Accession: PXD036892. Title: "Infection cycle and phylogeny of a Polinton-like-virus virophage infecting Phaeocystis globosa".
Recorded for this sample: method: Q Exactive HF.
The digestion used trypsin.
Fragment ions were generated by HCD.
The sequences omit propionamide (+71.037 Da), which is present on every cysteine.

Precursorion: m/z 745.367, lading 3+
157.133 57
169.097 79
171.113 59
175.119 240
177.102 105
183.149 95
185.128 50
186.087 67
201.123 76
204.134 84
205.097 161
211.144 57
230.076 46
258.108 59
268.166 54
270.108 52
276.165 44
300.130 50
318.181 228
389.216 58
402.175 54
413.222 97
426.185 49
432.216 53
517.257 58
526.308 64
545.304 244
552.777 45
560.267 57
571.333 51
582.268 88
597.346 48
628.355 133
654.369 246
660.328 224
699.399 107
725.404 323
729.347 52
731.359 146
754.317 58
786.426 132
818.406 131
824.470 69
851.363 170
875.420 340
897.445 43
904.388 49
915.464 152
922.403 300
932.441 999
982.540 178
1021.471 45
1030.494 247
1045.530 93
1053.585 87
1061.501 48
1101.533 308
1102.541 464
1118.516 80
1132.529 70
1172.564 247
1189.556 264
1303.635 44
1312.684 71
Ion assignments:
175.119: y1
432.216: y3
545.304: y4
660.328: y5
731.359: y6
818.406: y7
875.420: y8
932.441: y9
1045.530: y10
1102.541: y11
1312.684: y13
169.097: b2
922.403: b8
1132.529: b10
1189.556: b11
1030.494: b20^2
904.388: b8-H2O
1021.471: b20-H2O^2
171.113: LG internal
183.149: PL-CO internal
211.144: PL internal
258.108: QE internal
268.166: PLG internal
270.108: PGD internal
582.268: DYRF internal
Assignment: APGDYRFDPLGLGGSADLQER
Probability: 99%
Also possible: n/a
Elemental formula: C97H148N28O33
Backbone bonds with an ion: 12 of 20
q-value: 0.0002
Protein match: Uncharacterized protein (PANT1444_LOCUS13076, A0A7S0EXK0)
Location: 158-178
Measured neutral mass: 2233.079 Da
Order taken from the database: A1-P2, G3-D8, P9-L10, Q19-E20